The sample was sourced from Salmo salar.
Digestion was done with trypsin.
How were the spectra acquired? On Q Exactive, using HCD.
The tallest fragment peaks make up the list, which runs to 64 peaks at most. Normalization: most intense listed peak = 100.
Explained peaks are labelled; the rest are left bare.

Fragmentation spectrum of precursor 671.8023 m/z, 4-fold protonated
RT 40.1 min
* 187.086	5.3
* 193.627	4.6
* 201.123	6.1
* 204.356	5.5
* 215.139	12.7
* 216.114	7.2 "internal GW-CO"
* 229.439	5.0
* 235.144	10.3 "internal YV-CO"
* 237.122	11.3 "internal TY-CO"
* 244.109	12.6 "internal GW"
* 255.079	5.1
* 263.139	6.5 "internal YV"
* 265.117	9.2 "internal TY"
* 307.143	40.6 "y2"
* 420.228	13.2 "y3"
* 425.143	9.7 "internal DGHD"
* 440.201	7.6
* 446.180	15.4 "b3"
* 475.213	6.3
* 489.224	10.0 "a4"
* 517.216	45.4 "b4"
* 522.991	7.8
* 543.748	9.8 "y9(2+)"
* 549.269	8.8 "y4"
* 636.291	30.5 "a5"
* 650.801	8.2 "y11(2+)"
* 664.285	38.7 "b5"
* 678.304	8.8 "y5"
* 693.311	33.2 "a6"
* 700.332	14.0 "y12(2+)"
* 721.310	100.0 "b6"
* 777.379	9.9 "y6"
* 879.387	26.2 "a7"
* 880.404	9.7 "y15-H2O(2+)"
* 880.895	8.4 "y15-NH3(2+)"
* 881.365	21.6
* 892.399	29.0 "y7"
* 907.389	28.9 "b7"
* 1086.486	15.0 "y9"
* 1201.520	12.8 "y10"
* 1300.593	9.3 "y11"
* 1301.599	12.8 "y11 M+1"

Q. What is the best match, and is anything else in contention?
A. RC[Carbamidomethyl]EAFGWNTYVVDGHDVEELC[Carbamidomethyl]K (prob. 0.99)

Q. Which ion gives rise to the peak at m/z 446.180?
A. m/z 446.180 represents b3, namely the first 3 residues (RCE), charge 1+.